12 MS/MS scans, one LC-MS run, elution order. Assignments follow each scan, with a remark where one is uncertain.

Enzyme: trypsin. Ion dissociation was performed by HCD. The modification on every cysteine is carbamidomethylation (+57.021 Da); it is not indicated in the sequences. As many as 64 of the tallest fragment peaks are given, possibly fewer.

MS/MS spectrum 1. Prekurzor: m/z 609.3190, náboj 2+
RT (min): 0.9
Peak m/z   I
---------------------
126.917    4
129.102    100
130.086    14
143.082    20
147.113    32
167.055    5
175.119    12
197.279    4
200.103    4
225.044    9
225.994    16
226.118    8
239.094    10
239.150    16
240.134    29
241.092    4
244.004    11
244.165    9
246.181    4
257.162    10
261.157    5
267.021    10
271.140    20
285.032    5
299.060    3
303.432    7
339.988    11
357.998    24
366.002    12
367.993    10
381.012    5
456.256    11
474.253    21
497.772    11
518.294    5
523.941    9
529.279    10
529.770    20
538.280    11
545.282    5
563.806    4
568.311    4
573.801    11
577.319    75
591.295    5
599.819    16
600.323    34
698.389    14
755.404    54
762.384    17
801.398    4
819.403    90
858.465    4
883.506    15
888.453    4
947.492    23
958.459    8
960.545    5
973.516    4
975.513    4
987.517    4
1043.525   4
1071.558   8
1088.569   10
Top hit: AAQKGPM(ox)GGSGIK
How sure: firm
Modified residues: oxidation on M7
Elemental formula: C50H88N16O17S
Neutral mass: 1216.623 Da
Matched peaks:
y1-H2O	129.102
y1-NH3	130.086
b2	143.082
y1	147.113
b3	271.140
b5	456.256
y10²⁺	474.253
y6	518.294
y11-H2O²⁺	529.279
y11-NH3²⁺	529.770
y11²⁺	538.280
y12²⁺	573.801
precursor-CH4SO²⁺	577.319
y9-CH4SO	755.404
y8	762.384
y9-H2O	801.398
y9	819.403
y10-CH4SO	883.506
y10	947.492

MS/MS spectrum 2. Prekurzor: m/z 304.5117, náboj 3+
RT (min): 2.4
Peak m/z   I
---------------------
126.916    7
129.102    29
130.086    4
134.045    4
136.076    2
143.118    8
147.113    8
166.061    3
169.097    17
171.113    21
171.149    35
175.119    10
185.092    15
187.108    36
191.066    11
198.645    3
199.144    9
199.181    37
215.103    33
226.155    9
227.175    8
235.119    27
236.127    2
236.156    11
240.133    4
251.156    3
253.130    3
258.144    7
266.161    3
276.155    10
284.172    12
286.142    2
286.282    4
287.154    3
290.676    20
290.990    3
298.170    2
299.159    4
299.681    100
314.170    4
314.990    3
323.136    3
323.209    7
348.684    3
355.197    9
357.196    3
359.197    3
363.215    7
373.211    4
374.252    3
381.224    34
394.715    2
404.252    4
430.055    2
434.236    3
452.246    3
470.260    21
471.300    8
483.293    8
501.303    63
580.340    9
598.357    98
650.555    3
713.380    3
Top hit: DVVPKPEK
How sure: fair
Neutral mass: 910.513 Da
Matched peaks:
y1-H2O	129.102
y1-NH3	130.086
y1	147.113
int. VV-CO	171.149
y3²⁺	187.108
int. VV	199.144
b2	215.103
int. PK	226.155
y4²⁺	251.156
y2-H2O	258.144
y2	276.155
y5-H2O²⁺	290.676
y5²⁺	299.681
b3	314.170
int. PKP	323.209
y3-H2O	355.197
y3	373.211
y4-H2O	483.293
y4	501.303
y5-H2O	580.340
y5	598.357

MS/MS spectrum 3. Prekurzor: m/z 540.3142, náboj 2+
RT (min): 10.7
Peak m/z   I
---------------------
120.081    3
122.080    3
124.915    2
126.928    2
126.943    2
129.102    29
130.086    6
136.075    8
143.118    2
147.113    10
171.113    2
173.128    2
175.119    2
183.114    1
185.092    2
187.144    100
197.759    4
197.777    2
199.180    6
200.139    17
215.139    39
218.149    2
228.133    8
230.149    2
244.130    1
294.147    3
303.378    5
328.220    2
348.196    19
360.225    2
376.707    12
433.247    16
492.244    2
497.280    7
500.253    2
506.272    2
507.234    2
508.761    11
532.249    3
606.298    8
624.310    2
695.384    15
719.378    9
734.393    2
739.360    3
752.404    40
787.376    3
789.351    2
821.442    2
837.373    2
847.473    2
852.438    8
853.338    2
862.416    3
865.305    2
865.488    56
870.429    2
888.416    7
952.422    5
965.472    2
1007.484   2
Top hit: TILGPTHNVK
How sure: good
Modified residues: none
Elemental formula: C48H82N14O14
Neutral mass: 1078.614 Da
Matched peaks:
y1-H2O	129.102
y1-NH3	130.086
int. LG-CO	143.118
y1	147.113
int. LG	171.113
a2	187.144
b2	215.139
b3	328.220
y6²⁺	348.196
y3	360.225
y7²⁺	376.707
y8²⁺	433.247
y4	497.280
y6	695.384
y7-H2O	734.393
y7	752.404
y8-H2O	847.473
y8	865.488

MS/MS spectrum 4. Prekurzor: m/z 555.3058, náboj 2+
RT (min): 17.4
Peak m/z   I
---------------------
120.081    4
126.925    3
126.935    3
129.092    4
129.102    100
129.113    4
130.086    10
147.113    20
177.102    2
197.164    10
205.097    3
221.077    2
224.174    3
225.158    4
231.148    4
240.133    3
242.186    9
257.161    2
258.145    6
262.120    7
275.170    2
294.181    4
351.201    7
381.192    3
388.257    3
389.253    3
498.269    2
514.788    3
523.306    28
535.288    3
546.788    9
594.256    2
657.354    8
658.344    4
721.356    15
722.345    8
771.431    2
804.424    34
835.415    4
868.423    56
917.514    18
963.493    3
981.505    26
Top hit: KLFDSMIQK
How sure: fair
Neutral mass: 1108.597 Da
Matched peaks:
imm F	120.081
y1-H2O	129.102
y1-NH3	130.086
y1	147.113
b2-H2O	224.174
b2-NH3	225.158
b2	242.186
y2-H2O	257.161
y2-NH3	258.145
y2	275.170
y3	388.257
b3	389.253
precursor-NH3²⁺	546.788
y6	721.356
b6	722.345
y7	868.423
b8	963.493
y8	981.505

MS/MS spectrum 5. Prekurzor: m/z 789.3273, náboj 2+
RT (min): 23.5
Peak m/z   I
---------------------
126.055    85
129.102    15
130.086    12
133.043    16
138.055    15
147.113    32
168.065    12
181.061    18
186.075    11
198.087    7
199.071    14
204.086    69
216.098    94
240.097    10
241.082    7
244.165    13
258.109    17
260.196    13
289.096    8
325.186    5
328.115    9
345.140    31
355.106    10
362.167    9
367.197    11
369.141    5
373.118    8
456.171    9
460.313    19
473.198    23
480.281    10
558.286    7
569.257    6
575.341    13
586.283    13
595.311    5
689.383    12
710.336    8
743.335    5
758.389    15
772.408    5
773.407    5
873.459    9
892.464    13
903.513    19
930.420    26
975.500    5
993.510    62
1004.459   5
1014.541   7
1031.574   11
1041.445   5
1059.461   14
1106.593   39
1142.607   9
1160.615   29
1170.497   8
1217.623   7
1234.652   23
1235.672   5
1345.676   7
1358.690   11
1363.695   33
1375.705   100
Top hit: ETCQEGYDDLGYK
How sure: good
Modified residues: only the fixed ones
Elemental formula: C66H96N16O27S
Neutral mass: 1576.640 Da
Matched peaks:
y1-H2O	129.102
y1-NH3	130.086
imm C(cam)	133.043
y1	147.113
y3	367.197
b3-H2O	373.118
y4	480.281
y5	595.311
y6	710.336
y8	930.420
y9-H2O	1041.445
y9	1059.461
y10-NH3	1170.497

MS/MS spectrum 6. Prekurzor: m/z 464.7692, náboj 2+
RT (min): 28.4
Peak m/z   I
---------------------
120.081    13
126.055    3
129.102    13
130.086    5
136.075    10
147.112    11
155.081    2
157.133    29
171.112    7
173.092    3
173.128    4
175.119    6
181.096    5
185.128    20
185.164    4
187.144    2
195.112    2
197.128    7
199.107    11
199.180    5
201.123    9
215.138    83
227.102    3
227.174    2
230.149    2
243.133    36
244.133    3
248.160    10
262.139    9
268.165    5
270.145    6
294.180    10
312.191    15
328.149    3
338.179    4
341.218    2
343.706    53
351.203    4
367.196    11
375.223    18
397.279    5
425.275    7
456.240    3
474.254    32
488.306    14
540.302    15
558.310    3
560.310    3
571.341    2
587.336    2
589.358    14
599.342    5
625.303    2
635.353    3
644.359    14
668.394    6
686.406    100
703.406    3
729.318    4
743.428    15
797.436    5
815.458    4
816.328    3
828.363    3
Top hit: LEPTILDK
How sure: firm
Modified residues: none
Elemental formula: C42H73N9O14
Neutral mass: 927.524 Da
Matched peaks:
y1-H2O	129.102
y1-NH3	130.086
y1	147.112
int. PT-CO	171.112
int. PT-H2O	181.096
int. PT	199.107
int. IL-CO	199.180
a2	215.138
int. EP	227.102
int. IL	227.174
b2	243.133
y2	262.139
a3	312.191
int. EPT	328.149
y6²⁺	343.706
y3	375.223
int. PTIL	425.275
y4	488.306
int. PTILD	540.302
y5-H2O	571.341
y5	589.358
y6-H2O	668.394
y6	686.406
y7-H2O	797.436

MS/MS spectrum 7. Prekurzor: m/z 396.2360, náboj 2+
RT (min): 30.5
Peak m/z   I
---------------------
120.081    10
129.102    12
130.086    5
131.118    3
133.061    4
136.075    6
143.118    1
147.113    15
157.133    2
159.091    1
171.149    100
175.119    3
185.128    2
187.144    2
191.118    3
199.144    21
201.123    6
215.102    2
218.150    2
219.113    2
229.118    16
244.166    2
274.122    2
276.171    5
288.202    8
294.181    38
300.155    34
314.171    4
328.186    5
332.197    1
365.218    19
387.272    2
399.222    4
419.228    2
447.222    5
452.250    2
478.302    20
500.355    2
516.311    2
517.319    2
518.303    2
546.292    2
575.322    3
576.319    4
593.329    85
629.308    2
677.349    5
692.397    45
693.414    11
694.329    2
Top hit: VVDLAFK
How sure: good
Modified residues: none
Elemental formula: C38H62N8O10
Neutral mass: 790.457 Da
Matched peaks:
imm F	120.081
y1-H2O	129.102
y1-NH3	130.086
y1	147.113
int. LA-CO	157.133
a2	171.149
int. LA	185.128
int. AF-CO	191.118
b2	199.144
int. DL-CO	201.123
int. VD	215.102
int. AF	219.113
int. DL	229.118
y2-H2O	276.171
y2	294.181
int. DLA	300.155
b3	314.171
int. VDL	328.186
int. LAF	332.197
y3	365.218
int. VDLA	399.222
int. DLAF	447.222
y4	478.302
y5-H2O	575.322
y5	593.329
y6	692.397

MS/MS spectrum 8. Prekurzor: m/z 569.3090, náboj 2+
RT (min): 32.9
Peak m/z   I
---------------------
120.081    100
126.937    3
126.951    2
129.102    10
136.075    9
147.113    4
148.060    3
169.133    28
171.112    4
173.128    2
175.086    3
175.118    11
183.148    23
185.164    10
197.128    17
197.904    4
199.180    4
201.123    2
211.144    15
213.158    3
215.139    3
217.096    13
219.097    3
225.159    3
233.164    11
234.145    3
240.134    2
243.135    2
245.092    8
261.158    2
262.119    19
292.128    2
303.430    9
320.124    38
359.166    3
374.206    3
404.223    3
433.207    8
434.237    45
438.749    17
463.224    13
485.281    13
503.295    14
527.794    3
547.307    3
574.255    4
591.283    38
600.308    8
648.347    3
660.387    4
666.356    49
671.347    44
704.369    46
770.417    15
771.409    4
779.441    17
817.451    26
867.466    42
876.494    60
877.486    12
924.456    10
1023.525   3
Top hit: FNPLYVQTR
How sure: good
Modified residues: none
Elemental formula: C53H80N14O14
Neutral mass: 1136.603 Da
Matched peaks:
imm F	120.081
imm Y	136.075
y1	175.118
b2-NH3	245.092
b2	262.119
b3	359.166
int. PLY	374.206
y3	404.223
y7²⁺	438.749
y4-H2O	485.281
y4	503.295
y5-H2O	648.347
y5	666.356
y6	779.441
y7	876.494
Likely co-fragmented peptide: LGVPVADVNPR, 2+, precursor 568.83. Ions: b2 171.112, y5 600.308, y6 671.347, y7 770.417, y8 867.466

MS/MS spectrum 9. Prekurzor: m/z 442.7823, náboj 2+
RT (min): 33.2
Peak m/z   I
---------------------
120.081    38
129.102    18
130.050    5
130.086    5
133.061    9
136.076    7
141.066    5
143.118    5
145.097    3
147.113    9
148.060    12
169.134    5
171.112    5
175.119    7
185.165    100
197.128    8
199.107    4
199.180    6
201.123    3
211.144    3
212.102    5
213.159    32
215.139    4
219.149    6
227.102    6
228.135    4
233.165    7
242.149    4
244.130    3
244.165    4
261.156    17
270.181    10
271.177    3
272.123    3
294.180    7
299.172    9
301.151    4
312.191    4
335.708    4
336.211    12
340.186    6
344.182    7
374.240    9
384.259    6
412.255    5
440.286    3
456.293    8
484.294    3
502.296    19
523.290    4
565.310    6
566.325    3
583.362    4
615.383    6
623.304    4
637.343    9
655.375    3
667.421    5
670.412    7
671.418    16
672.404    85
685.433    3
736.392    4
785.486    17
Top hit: VLGLGALNK
How sure: firm
Modified residues: none
Elemental formula: C40H73N11O11
Neutral mass: 883.550 Da
Matched peaks:
y1-H2O	129.102
y1-NH3	130.086
int. LG-CO	143.118
y1	147.113
int. LG	171.112
a2	185.165
b2	213.159
int. LN	228.135
int. LGA	242.149
y2-NH3	244.130
y2	261.156
b3	270.181
int. ALN	299.172
y3	374.240
b5	440.286
y5	502.296
y6	615.383
y7-NH3	655.375
y7	672.404
y8	785.486

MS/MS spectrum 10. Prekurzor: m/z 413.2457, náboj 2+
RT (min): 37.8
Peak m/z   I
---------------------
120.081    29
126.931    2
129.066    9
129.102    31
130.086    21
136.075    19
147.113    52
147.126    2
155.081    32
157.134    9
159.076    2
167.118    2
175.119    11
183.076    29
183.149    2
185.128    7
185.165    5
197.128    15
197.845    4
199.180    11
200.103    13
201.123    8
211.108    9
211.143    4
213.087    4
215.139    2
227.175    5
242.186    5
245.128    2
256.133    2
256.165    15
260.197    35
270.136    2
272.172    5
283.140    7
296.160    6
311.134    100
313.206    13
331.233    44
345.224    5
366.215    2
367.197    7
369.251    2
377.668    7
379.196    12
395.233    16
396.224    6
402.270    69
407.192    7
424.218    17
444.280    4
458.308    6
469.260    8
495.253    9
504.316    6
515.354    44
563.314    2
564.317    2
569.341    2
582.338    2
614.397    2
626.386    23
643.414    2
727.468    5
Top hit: (pyro)-QAQLAALK
How sure: good
Modified residues: cyclisation to pyroglutamate on the N-terminus
Elemental formula: C37H64N10O11
Neutral mass: 824.477 Da
Matched peaks:
y1-H2O	129.102
y1-NH3	130.086
y1	147.113
a2	155.081
int. LA-CO	157.134
b2	183.076
int. LA	185.128
int. AQ	200.103
y2-H2O	242.186
int. LAA	256.165
y2	260.197
a3	283.140
b3	311.134
y3	331.233
int. LAAL	369.251
a4	396.224
y4	402.270
b4-NH3	407.192
b4	424.218
b5	495.253
y5	515.354
y6-NH3	626.386
y6	643.414

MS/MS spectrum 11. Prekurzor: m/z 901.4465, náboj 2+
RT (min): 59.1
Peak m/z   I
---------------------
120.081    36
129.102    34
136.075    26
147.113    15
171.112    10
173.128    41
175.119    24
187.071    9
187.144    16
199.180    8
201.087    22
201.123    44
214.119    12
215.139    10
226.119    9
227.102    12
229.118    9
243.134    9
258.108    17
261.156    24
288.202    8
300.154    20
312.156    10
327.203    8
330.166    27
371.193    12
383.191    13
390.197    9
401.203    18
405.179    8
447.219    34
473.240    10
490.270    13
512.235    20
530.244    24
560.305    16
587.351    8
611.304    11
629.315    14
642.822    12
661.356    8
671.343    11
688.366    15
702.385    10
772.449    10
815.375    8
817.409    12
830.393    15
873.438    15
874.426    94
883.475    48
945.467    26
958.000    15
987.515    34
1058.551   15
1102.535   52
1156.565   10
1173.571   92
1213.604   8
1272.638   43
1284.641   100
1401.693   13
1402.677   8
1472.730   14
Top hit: LGEAFPELAGDDAVEIR
How sure: good
Modified residues: none
Elemental formula: C79H124N20O28
Neutral mass: 1800.878 Da
Matched peaks:
imm F	120.081
b2	171.112
y1	175.119
int. GEA	258.108
y2	288.202
b3	300.154
b4	371.193
int. GEAF	405.179
y9²⁺	473.240
y5	587.351
y12²⁺	642.822
y6	702.385
y7	817.409
y8	874.426
y9	945.467
y10	1058.551
y12	1284.641

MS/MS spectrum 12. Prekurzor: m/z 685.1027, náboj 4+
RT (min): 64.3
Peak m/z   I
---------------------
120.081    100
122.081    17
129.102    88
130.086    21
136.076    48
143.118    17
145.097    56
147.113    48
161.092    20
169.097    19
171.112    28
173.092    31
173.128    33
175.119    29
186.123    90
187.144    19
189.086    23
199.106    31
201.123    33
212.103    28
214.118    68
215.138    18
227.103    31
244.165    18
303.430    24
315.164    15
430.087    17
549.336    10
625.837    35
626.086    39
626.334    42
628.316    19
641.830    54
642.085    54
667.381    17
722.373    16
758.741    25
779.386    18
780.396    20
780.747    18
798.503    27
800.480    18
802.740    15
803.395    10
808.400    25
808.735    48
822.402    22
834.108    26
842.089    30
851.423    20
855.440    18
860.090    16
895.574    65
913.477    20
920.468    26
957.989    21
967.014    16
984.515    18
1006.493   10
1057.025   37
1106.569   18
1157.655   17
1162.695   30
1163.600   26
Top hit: NVTPNVTEEQLKEKFEEFGTIER
How sure: good
Modified residues: none
Elemental formula: C120H189N31O42
Neutral mass: 2736.382 Da
Matched peaks:
imm F	120.081
y1	175.119
a2	186.123
b2	214.118
b3	315.164
y10²⁺	628.316
y6	722.373
y20³⁺	808.400
y20³⁺ 13C	808.735
y21³⁺	842.089
y7	851.423
y16²⁺	1006.493
y17²⁺	1057.025
y18²⁺	1106.569
y19²⁺	1163.600